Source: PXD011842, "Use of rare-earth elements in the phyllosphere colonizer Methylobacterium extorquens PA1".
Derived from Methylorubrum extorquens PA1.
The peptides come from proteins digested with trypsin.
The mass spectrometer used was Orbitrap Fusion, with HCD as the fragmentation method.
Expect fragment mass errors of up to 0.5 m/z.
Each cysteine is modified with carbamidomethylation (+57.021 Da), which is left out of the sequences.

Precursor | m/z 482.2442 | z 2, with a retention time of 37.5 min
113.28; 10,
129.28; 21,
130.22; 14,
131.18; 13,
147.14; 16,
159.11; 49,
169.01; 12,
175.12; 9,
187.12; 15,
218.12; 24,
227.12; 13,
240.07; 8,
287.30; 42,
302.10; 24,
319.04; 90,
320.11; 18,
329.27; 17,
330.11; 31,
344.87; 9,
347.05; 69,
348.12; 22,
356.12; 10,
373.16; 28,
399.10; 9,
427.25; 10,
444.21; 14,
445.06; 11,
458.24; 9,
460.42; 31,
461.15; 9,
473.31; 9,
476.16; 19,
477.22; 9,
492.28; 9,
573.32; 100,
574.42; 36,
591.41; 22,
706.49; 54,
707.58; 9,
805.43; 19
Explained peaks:
ion	m/z
y1	147.14
y4	492.28
y5	591.41
y6	706.49
y7	805.43
b2	159.11
b4	373.16
b3-H2O	240.07
precursor-H2O++	473.31
y6 iso1	707.58
Proposed peptides: {"ASVDVDMVK": "99%"}
PTMs: none
Formula: C40H70N10O15S
Theoretical neutral mass: 962.4743 Da
Bond coverage: 5 of 8
Protein match: Metallothionein (BK022_24655, A0A1S1P269)
Protein positions: 2-10
Protein's organism: Methylorubrum extorquens
Residues the ladder does not order: A1-S2, D6-V8